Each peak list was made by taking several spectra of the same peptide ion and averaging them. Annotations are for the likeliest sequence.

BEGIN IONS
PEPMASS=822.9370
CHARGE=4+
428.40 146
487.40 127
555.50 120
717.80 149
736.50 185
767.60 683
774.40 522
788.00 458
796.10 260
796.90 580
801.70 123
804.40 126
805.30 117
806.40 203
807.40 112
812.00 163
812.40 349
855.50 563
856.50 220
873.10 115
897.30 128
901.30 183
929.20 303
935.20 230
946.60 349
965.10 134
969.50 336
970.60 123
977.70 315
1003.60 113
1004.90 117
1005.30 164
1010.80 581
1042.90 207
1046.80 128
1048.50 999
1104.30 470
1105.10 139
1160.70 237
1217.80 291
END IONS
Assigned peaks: 1048.50 (b29 3+); 767.60 (b13 2+); 1010.80 (b28 3+); 855.50 (y8); 774.40 (b21 3+); 1104.30 (b20 2+); 812.40 (b22 3+); 946.60 (b17 2+); 969.50 (y9); 977.70 (b27 3+); 1217.80 (b22 2+); 1160.70 (b21 2+); 935.20 (b26 3+); 856.50 (y8 iso1); 736.50 (b20 3+); 717.80 (b12 2+); 428.40 (y8 2+); 897.30 (b25 3+); 1046.80 (b19 2+); 487.40 (y4); 970.60 (y9 iso1); 801.70 (y15 2+); 555.50 (b9 2+); 873.10 (b16 2+)
Peptide: LFQHKNPEDPVEVPGGFLSDLNPASLQVIK
Match confidence: 99%
Chemical formula: C150H234N38O45; Matched intensity: 69%; From protein: Glutamine--tRNA ligase (Qars1, Q66H61); Location: 695-724; Organism: Rattus norvegicus; Stretches of unproven order: L1-D9, P10-E12, P14-G15, L18-S19, P23-S25

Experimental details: Taxonomy: Rattus norvegicus. Peptide fragmentation: CID. MS2 resolution: low (0.5 m/z tolerance).